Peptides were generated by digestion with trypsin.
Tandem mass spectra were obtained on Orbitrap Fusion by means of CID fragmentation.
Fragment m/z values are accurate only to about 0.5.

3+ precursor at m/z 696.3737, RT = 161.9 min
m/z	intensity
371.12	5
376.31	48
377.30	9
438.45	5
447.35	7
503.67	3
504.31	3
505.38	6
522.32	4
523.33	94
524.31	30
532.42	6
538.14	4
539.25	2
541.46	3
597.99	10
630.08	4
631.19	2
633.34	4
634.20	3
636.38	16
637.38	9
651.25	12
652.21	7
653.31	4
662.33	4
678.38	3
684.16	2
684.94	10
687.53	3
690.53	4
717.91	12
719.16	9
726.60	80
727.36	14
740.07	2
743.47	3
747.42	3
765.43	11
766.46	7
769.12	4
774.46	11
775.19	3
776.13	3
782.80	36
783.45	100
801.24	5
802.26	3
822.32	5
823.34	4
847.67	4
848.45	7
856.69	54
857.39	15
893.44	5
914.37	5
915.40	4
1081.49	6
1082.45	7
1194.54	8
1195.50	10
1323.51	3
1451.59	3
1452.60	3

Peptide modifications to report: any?
Yes, as follows: a TMT 6/10/11-plex tag on K17.

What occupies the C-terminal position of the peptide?
Lysine, K.

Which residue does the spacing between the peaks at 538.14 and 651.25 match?
A gap of 113.11 fits leucine or isoleucine (L/I), residue mass 113.08.

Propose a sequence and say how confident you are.
MSATFIGNSTAIQELFK[+229.1629], probability 0.99

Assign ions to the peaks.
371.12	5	?
376.31	48	y1
377.30	9	y1 iso1
438.45	5	?
447.35	7	y5²⁺
503.67	3	?
504.31	3	?
505.38	6	y2-H2O
522.32	4	?
523.33	94	y2
524.31	30	y2 iso1
532.42	6	?
538.14	4	b5
539.25	2	?
541.46	3	?
597.99	10	b12²⁺
630.08	4	?
631.19	2	?
633.34	4	?
634.20	3	?
636.38	16	y3
637.38	9	?
651.25	12	b6
652.21	7	?
653.31	4	?
662.33	4	?
678.38	3	?
684.16	2	?
684.94	10	?
687.53	3	?
690.53	4	?
717.91	12	?
719.16	9	?
726.60	80	b14²⁺
727.36	14	?
740.07	2	?
743.47	3	?
747.42	3	y4-H2O
765.43	11	y4
766.46	7	?
769.12	4	?
774.46	11	?
775.19	3	?
776.13	3	?
782.80	36	b15²⁺
783.45	100	?
801.24	5	?
802.26	3	?
822.32	5	b8
823.34	4	?
847.67	4	?
848.45	7	?
856.69	54	b16²⁺
857.39	15	?
893.44	5	y5
914.37	5	?
915.40	4	?
1081.49	6	b11
1082.45	7	?
1194.54	8	b12
1195.50	10	?
1323.51	3	?
1451.59	3	b14
1452.60	3	b14 iso1